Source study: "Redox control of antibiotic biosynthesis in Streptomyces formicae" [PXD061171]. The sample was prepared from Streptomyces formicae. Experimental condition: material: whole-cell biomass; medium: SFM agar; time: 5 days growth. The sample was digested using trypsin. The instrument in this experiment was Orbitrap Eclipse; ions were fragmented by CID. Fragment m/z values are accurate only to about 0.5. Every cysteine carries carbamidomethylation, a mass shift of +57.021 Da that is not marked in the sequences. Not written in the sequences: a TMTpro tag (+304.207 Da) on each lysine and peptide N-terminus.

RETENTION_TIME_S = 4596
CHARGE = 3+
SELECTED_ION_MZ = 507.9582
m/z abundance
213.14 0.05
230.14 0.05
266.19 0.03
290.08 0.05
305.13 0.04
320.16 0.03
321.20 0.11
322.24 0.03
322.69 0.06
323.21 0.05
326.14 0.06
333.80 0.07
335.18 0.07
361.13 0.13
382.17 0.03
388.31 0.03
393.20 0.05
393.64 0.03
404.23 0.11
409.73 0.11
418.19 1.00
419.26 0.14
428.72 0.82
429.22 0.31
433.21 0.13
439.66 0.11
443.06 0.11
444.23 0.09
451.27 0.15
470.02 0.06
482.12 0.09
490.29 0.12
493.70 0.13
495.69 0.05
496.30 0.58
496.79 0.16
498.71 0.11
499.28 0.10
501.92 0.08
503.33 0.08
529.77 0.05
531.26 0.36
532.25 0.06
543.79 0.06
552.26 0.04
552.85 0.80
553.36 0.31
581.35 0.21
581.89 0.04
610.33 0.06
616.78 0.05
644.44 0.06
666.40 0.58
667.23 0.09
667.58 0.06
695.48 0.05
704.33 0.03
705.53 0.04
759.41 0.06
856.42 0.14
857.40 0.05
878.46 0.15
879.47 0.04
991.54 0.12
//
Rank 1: VVYPDLIGADR
Probability: 0.99
Modified residues: only the fixed ones
Monoisotopic mass: 1520.8523 Da
Backbone bonds with an ion: 9 of 10
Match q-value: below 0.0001
Taxon: Streptomyces formicae
Stretches of unproven order: D10-R11
Peak identities: 290.08: y2, 361.13: y3, 418.19: y4, 531.26: y5, 266.19: y5++, 644.44: y6, 322.69: y6++, 759.41: y7, 856.42: y8, 428.72: y8++, 404.23: b1, 503.33: b2, 666.40: b3, 878.46: b5, 439.66: b5++, 991.54: b6, 496.30: b6++, 552.85: b7++, 581.35: b8++, 543.79: b7-H2O++, 419.26: y4 13C, 532.25: y5 13C, 667.23: b3 13C, 857.40: y8 13C, 879.47: b5 13C